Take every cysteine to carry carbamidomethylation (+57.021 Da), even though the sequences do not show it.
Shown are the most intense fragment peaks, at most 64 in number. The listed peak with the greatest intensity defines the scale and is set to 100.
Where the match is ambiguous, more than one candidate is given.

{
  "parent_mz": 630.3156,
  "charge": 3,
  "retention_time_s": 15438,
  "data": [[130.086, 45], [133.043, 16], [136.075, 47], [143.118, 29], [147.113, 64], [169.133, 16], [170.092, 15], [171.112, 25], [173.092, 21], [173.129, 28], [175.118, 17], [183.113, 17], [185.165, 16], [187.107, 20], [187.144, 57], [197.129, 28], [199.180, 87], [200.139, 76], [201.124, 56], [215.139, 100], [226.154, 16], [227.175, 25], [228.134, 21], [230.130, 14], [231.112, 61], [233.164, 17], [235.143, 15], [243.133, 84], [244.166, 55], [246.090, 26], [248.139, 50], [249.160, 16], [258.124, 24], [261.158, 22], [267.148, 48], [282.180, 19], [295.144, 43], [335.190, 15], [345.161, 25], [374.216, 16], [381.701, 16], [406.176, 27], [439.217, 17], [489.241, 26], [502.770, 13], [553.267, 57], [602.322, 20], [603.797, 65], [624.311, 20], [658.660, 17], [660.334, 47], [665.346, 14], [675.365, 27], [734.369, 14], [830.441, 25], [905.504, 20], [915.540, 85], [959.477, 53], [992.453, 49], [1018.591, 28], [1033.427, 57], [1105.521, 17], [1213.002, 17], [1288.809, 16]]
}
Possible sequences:
1. QFFFLTLDDSPKDSTK (99%)
Mods: none; Formula: C87H129N19O28; Share of listed intensity explained: 26%; Backbone bonds with an ion: 9 of 15; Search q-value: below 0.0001; Protein: Angiotensin-converting enzyme (TRIADDRAFT_37492, B3RUA8); Residues: 8-23; Measured neutral mass: 1887.925 Da; Residues whose order the peaks leave open: Q1-F4, P11-D13, S14-T15
Fragment assignments:
m/z 130.086: y1-NH3
m/z 147.113: y1
m/z 248.139: a2
m/z 258.124: b2-H2O
m/z 335.190: y3
m/z 381.701: y7++
m/z 406.176: b3-NH3
m/z 439.217: y8++
m/z 553.267: y10++
m/z 603.797: y11++
m/z 624.311: precursor-H2O+++
m/z 660.334: y12++
m/z 665.346: b5-H2O
m/z 675.365: y6
m/z 992.453: y9
m/z 1105.521: y10

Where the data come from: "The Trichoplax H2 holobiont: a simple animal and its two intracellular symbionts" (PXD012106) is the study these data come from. The sample comes from Trichoplax sp. H2. Recorded for this sample: material: whole animals. Peptides were produced with trypsin as the protease. Note that the data were acquired on Q Exactive with HCD fragmentation.